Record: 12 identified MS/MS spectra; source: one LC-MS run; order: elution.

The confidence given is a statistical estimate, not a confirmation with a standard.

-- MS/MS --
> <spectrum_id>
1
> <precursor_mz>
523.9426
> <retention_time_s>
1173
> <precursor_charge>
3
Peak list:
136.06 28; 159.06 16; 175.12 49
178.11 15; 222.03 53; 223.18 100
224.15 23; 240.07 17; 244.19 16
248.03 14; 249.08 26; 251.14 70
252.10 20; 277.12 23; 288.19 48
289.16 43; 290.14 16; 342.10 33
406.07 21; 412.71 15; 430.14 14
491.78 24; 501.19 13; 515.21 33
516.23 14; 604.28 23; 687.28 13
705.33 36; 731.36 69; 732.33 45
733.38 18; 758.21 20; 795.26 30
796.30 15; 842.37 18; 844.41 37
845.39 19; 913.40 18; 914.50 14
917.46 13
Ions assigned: 159.06 [imm. W], 175.12 [y1], 412.71 [y7-H2O^2], 604.28 [y5], 705.33 [y6], 842.37 [y7], 913.40 [y8], 914.50 [y8 isotope]
Candidate: VKDKWAHTSVQDR
ID confidence: 0.90
Theoretical neutral mass: 1568.8059 Da
Share of listed intensity explained: 17%
Observed mass: 1568.806 Da
Stretches of unproven order: V1-W5, S9-D12

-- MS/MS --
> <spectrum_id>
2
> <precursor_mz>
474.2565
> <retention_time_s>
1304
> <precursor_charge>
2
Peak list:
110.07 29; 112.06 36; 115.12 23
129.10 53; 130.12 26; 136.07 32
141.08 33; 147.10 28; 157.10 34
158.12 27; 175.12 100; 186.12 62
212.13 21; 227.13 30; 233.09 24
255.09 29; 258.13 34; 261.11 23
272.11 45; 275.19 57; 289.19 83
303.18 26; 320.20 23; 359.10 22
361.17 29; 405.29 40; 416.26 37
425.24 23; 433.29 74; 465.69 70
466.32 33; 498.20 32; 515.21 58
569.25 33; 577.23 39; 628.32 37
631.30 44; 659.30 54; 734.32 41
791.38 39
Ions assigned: 129.10 [a1], 136.07 [imm. Y], 157.10 [y1-H2O], 175.12 [y1], 258.13 [y4^2], 289.19 [y2], 303.18 [b2-NH3], 320.20 [b2], 405.29 [a3], 416.26 [b3-NH3], 433.29 [b3], 515.21 [y4], 628.32 [y5], 659.30 [b5], 791.38 [y6]
Candidate: RYLPENR
ID confidence: 0.99
Theoretical neutral mass: 946.4985 Da
Share of listed intensity explained: 46%
Observed mass: 946.498 Da
Stretches of unproven order: P4-E5

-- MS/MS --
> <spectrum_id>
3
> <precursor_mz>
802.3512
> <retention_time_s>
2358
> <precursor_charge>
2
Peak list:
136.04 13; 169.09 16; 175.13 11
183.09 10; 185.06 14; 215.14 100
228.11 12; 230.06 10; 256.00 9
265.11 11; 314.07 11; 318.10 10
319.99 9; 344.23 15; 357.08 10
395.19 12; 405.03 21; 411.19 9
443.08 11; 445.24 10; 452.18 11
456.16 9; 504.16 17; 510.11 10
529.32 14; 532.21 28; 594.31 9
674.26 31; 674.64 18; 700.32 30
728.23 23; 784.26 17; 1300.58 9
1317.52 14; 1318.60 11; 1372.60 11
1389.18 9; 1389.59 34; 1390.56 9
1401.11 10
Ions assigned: 215.14 [y2], 228.11 [b2], 344.23 [a4], 504.16 [a5], 532.21 [b5], 700.32 [a7], 728.23 [b7], 1372.60 [b14-NH3], 1389.59 [b14], 1390.56 [b14 isotope]
Candidate: RASGC[+57.0215]PVC[+57.0215]GGSNADPV
ID confidence: 0.90
Theoretical neutral mass: 1602.6879 Da
Share of listed intensity explained: 43%
Observed mass: 1602.688 Da
Stretches of unproven order: R1-A2, S3-C5, P6-V7, C8-D14, P15-V16

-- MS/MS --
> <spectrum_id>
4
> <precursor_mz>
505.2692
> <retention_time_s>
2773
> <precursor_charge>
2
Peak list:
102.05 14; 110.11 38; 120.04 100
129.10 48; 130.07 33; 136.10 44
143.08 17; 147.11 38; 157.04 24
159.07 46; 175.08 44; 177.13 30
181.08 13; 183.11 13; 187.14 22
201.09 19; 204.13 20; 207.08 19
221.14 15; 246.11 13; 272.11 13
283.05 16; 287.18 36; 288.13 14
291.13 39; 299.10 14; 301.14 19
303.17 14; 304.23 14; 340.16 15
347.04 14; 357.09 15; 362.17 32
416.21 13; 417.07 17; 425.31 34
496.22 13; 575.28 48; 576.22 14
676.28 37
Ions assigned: 120.04 [imm. F], 129.10 [y1-H2O], 147.11 [y1], 159.07 [a2], 187.14 [b2], 204.13 [y2], 291.13 [y3], 362.17 [y4], 496.22 [precursor-H2O^2], 575.28 [y7], 576.22 [y7 isotope], 676.28 [y8]
Candidate: VSFTGGVASGK
ID confidence: 0.99
Theoretical neutral mass: 1008.5240 Da
Share of listed intensity explained: 44%
Observed mass: 1008.524 Da
Stretches of unproven order: V1-S2, G5-V7

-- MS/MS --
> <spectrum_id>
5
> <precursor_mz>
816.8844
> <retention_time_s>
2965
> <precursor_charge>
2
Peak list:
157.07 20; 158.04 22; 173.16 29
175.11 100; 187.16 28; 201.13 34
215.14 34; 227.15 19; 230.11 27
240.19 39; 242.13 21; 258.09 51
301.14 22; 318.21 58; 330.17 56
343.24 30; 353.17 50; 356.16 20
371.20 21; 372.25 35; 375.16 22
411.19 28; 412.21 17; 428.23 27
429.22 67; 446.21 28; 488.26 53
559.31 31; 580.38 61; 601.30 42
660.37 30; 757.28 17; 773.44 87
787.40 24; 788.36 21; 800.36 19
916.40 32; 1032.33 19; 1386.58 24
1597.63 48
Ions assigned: 157.07 [y1-H2O], 158.04 [y1-NH3], 175.11 [y1], 230.11 [b2], 375.16 [y3], 446.21 [a4], 580.38 [y9^2], 601.30 [y5], 757.28 [y12-H2O^2], 787.40 [y6], 916.40 [y7], 1032.33 [b8], 1386.58 [y11-NH3]
Candidate: TQEDSREWPETVR
ID confidence: 0.99
Theoretical neutral mass: 1631.7540 Da
Share of listed intensity explained: 31%
Observed mass: 1631.754 Da
Stretches of unproven order: T1-Q2, E3-D4, S5-R6, P9-E10, T11-V12

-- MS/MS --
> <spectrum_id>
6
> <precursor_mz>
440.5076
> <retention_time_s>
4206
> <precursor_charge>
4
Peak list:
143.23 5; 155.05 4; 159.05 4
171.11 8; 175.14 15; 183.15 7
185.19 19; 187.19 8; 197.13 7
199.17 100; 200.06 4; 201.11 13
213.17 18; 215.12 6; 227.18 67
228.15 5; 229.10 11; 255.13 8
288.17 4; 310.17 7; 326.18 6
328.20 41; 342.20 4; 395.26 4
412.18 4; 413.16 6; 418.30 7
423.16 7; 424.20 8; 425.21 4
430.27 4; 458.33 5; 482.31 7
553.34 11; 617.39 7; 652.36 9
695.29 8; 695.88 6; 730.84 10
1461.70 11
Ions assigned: 159.05 [y3^2], 175.14 [y1], 229.10 [y2-NH3], 342.20 [a5], 413.16 [y4-NH3], 423.16 [b10-H2O^2], 430.27 [y4], 617.39 [y11^2], 695.29 [y13^2], 730.84 [y14^2]
Candidate: AGAVAGVSHLRNPVLAAR
ID confidence: 0.90
Theoretical neutral mass: 1758.0013 Da
Share of listed intensity explained: 16%
Observed mass: 1758.001 Da
Stretches of unproven order: A1-V4, G6-V7, S8-V14

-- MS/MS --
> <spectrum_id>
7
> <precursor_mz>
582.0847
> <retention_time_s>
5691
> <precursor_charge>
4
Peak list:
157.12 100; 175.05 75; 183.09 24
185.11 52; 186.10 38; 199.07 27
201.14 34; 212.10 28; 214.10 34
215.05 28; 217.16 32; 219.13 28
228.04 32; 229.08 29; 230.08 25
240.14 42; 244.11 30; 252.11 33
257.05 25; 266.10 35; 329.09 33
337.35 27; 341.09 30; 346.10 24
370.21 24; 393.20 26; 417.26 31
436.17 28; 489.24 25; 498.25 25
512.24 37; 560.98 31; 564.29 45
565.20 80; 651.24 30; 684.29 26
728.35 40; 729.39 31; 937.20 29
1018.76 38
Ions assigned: 157.12 [a2], 185.11 [b2], 346.10 [y3], 417.26 [y4], 489.24 [y9^2 or b10-H2O^2], 498.25 [b10^2], 512.24 [y5-H2O], 684.29 [b7], 728.35 [y7]
Candidate: ALEAGKNVLVEKPFTPTLAQAK
ID confidence: 0.90
Theoretical neutral mass: 2324.3104 Da
Share of listed intensity explained: 25%
Observed mass: 2324.310 Da
Stretches of unproven order: A1-L2, E3-N7, V8-V10, E11-T15, P16-L18, Q20-K22

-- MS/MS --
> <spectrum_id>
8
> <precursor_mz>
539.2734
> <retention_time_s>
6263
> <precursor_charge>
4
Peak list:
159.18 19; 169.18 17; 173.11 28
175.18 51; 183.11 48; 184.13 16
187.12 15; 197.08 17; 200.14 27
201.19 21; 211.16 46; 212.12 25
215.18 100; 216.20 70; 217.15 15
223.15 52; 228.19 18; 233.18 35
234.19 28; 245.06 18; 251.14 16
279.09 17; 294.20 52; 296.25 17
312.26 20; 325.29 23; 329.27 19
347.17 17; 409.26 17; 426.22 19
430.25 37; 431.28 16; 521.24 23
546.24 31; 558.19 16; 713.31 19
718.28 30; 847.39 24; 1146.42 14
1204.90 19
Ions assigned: 175.18 [y1], 233.18 [a2], 294.20 [y2-H2O], 312.26 [y2], 546.24 [y4], 718.28 [y6], 847.39 [y7], 1146.42 [y10]
Candidate: IFAQLNLHAAEVEGDSFHR
ID confidence: 0.90
Theoretical neutral mass: 2153.0654 Da
Share of listed intensity explained: 23%
Observed mass: 2153.064 Da
Stretches of unproven order: I1-A9, A10-V12, G14-D15, S16-F17

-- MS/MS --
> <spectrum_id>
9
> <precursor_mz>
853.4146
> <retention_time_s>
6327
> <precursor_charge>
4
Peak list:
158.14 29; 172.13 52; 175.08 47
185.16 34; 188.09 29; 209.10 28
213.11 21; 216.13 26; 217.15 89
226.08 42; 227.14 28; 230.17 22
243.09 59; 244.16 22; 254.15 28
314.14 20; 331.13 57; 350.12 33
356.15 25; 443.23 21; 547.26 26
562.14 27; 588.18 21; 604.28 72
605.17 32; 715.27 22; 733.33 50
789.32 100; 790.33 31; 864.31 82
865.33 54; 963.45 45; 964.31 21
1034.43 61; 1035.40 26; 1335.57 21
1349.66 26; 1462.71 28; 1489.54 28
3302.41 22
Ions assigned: 158.14 [y1-NH3], 175.08 [y1], 217.15 [a2], 314.14 [y3-NH3], 331.13 [y3], 356.15 [b3-NH3], 443.23 [y4-NH3], 547.26 [y5], 588.18 [b5], 604.28 [y6], 605.17 [y6 isotope], 715.27 [y7-H2O], 733.33 [y7], 864.31 [y8], 865.33 [y8 isotope], 963.45 [y9], 964.31 [y9 isotope], 1034.43 [y10], 1035.40 [y10 isotope], 1462.71 [y14]
Candidate: MIKNTFETTPDHVLSAYKDNAAVMEGSEVGR
ID confidence: 0.90
Theoretical neutral mass: 3409.6282 Da
Share of listed intensity explained: 55%
Observed mass: 3409.629 Da
Stretches of unproven order: M1-T5, F6-Y17, K18-A21, S27-E28, V29-G30

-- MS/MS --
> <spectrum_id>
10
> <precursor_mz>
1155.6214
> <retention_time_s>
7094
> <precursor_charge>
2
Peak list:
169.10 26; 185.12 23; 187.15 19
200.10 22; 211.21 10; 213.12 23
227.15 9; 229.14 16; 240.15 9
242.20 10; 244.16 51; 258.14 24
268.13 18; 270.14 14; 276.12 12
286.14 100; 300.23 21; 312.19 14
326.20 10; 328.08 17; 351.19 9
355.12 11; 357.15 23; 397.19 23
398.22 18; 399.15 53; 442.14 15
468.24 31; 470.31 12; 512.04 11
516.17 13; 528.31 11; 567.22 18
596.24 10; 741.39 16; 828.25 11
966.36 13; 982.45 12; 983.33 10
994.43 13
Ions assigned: 169.10 [b2-H2O], 187.15 [b2], 227.15 [y2-NH3], 244.16 [y2], 258.14 [a3], 268.13 [b3-H2O], 286.14 [b3], 326.20 [y3-NH3], 399.15 [b4], 442.14 [a5], 470.31 [b5], 994.43 [b10]
Candidate: ADVLAKPAVEAVENGDIQFVPK
ID confidence: 0.90
Theoretical neutral mass: 2309.2267 Da
Share of listed intensity explained: 45%
Observed mass: 2309.228 Da
Stretches of unproven order: A1-D2, K6-E10, A11-V20, P21-K22

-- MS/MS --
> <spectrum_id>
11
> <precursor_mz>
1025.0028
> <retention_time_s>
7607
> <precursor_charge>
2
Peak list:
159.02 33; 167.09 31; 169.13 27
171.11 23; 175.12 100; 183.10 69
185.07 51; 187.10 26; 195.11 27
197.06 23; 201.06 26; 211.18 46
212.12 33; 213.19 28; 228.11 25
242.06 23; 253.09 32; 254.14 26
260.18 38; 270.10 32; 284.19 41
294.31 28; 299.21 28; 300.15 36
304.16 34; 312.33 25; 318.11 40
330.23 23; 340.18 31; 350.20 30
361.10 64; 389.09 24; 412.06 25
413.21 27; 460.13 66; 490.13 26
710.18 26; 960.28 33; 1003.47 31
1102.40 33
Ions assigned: 175.12 [y1], 242.06 [b2-H2O], 260.18 [b2], 304.16 [y2], 412.06 [b4-H2O], 413.21 [b4-NH3], 490.13 [y4], 1003.47 [y9], 1102.40 [y10]
Candidate: QMLGEEMKVIASELGEER
ID confidence: 0.90
Theoretical neutral mass: 2047.9918 Da
Share of listed intensity explained: 24%
Observed mass: 2047.991 Da
Stretches of unproven order: Q1-M2, L3-K8, I10-L14, G15-E16

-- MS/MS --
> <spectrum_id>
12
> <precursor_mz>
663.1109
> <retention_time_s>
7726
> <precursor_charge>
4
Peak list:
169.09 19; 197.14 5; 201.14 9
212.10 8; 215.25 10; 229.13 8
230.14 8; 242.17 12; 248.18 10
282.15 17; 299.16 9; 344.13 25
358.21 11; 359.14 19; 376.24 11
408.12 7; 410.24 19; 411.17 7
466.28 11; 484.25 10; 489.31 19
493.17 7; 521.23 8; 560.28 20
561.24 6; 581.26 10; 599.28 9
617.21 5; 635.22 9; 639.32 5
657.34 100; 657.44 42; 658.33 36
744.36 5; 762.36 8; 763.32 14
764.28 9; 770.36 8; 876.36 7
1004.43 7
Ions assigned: 248.18 [y2], 358.21 [y3-H2O], 359.14 [y3-NH3], 376.24 [y3], 466.28 [b4-H2O], 484.25 [b4], 489.31 [y4], 560.28 [y5], 561.24 [y5 isotope], 581.26 [b5-H2O], 599.28 [b5], 639.32 [y6-H2O], 657.34 [y6], 744.36 [b6-H2O], 762.36 [b6], 770.36 [y7], 1004.43 [b8]
Candidate: ELKLDYELKPMDFSGIIPALQTK
ID confidence: 0.99
Theoretical neutral mass: 2648.4135 Da
Share of listed intensity explained: 47%
Observed mass: 2648.414 Da
Stretches of unproven order: E1-L4, E7-L8, K9-I16, T22-K23

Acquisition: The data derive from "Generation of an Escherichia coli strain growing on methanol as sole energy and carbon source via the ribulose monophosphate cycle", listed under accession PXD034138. The analysed material came from Escherichia coli. The study compares the proteome of an ancestral methanol-dependent Escherichia coli strain (BW25113 ΔfrmA ΔtpiA expressing mdh, hps and phi) grown on methanol plus pyruvate with that of an evolved synthetic methylotroph grown on methanol alone. Five biological replicate cultures per strain were harvested at mid-exponential phase and analysed by label-free proteomics. Proteins were cut into peptides with trypsin. Measurements were performed with Orbitrap Fusion Lumos as the instrument. MS2 resolution: low (0.5 m/z tolerance).